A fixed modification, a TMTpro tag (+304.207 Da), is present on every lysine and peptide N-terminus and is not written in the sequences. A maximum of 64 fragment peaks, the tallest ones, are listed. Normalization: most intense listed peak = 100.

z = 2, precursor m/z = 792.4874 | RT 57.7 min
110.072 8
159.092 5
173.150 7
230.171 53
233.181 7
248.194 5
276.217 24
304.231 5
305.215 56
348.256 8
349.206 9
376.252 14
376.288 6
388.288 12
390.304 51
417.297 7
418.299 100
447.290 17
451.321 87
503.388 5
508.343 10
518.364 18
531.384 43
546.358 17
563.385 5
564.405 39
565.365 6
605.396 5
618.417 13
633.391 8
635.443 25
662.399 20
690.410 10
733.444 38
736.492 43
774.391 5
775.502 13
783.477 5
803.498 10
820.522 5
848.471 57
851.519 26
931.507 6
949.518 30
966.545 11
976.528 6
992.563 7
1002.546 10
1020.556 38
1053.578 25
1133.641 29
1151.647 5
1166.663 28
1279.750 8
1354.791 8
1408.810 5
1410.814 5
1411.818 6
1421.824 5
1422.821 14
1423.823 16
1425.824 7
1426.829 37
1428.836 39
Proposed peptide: ILSDDTALK
Confidence: 0.90
PTMs: only the fixed ones
Molecular formula: C58[13C]14H124N12[15N]4O22
Calculated monoisotopic mass: 1582.9427 Da
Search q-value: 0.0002
Protein: UV excision repair protein RAD23 homolog B (Rad23b, P54728)
Protein positions: 52-60
Order taken from the database: none
Peak annotations: b1 = 418.299; y1 = 451.321; b5 = 848.471; tag ion = 305.215; a1 = 390.304; y4 = 736.492; b2 = 531.384; y2 = 564.405; b7 = 1020.556; b4 = 733.444; b6 = 949.518; b8 = 1133.641; y8 = 1166.663; y5 = 851.519; y7 = 1053.578; y3 = 635.443; b3 = 618.417; y6 = 966.545; b7-H2O = 1002.546; a7 = 992.563; b6-H2O = 931.507; prec-H2O²⁺ = 783.477; a2 = 503.388

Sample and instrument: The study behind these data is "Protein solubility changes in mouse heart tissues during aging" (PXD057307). The sample is from Mus musculus. Conditions of this sample: material: heart tissue; fraction: 40. Proteins were proteolysed with trypsin. Acquisition: HCD on Q Exactive HF.